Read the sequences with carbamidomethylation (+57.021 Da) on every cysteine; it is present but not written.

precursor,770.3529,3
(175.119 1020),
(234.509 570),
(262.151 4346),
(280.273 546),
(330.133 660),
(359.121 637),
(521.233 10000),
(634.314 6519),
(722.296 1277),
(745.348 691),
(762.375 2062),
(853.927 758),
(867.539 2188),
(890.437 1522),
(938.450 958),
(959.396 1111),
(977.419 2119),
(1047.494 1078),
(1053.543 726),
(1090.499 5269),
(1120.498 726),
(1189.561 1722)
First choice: [Carbamyl]-SYYQHPSAIVDDGAQIGSDSR (prob. 80%)
Measured neutral mass: 2308.037 Da
Explained peaks: 175.12 -> y(1), 262.15 -> y(2), 330.13 -> VDD internal, 359.12 -> DDGA internal, 521.23 -> y(5), 634.31 -> y(6), 722.30 -> b(5), 745.35 -> y(7)-NH3, 762.38 -> y(7), 890.44 -> y(9), 959.40 -> b(8)-H2O, 977.42 -> b(8), 1090.50 -> b(9), 1120.50 -> y(11), 1189.56 -> b(10)

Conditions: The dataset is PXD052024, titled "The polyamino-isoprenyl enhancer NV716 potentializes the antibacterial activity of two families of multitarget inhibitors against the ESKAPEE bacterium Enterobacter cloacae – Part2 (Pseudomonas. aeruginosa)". Species of origin: Pseudomonas aeruginosa BWHPSA046. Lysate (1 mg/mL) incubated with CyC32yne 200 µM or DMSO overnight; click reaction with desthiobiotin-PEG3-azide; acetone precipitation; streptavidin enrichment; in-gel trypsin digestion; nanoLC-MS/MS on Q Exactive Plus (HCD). Proteolysis was carried out with trypsin. Instrument used: Q Exactive Plus. Multiply charged fragments may be listed at their singly charged m/z, since the data were charge-deconvoluted.